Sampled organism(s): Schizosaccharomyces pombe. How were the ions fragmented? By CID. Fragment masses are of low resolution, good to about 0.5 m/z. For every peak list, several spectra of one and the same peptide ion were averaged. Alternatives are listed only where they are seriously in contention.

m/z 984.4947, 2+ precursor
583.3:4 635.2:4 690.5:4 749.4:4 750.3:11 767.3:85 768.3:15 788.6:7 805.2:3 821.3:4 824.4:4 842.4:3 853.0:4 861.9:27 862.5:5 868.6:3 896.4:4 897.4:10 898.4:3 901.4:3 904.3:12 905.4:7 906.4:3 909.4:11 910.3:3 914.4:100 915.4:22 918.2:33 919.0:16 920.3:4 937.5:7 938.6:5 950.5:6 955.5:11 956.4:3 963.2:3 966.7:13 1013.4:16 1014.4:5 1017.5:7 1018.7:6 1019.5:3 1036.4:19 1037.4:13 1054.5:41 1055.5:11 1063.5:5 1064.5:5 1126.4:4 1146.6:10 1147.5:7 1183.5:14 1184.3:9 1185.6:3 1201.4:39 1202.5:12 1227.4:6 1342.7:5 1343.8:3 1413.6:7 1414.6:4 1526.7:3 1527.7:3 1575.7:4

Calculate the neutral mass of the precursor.
The value is 1966.975 Da, the product of (m/z − 1.00728) and 2.

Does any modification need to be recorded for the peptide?
Modifications to report: none.

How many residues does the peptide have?
19 amino acid residues.

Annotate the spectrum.
y6+ 583.3 | y8+ +PS 767.3 | y9+ +F 914.4 | y10+ +V 1013.4 | y11+ +L 1126.4 | y13+ +DT 1342.7 | y14+ +A 1413.6 | y15+ +I 1526.7 | b8+ 842.4 | b9+ +L 955.5 | b10+ +V 1054.5 | b11+ +F 1201.4 | y8-NH3+ 750.3 | y9-H2O+ 896.4 | y9-NH3+ 897.4 | b8-H2O+ 824.4 | b9-H2O+ 937.5 | b10-H2O+ 1036.4 | b11-H2O+ 1183.5 | b18-H2O++ 909.4 | y8+ 13C 768.3 | y9-NH3+ 13C 898.4 | y9+ 13C 915.4 | b9-H2O+ 13C 938.6 | b9+ 13C 956.4 | y10+ 13C 1014.4 | b10-H2O+ 13C 1037.4 | b10+ 13C 1055.5 | b11-H2O+ 13C 1184.3 | b11+ 13C 1202.5 | y13+ 13C 1343.8 | y14+ 13C 1414.6 | y15+ 13C 1527.7

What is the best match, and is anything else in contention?
ENVVIADTLVFPSHQGGAN
Assignment confidence: near certain, 99%

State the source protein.
NADP-dependent 3-hydroxy acid dehydrogenase (SPAC521.03, Q9P7B4), residues 234 to 252.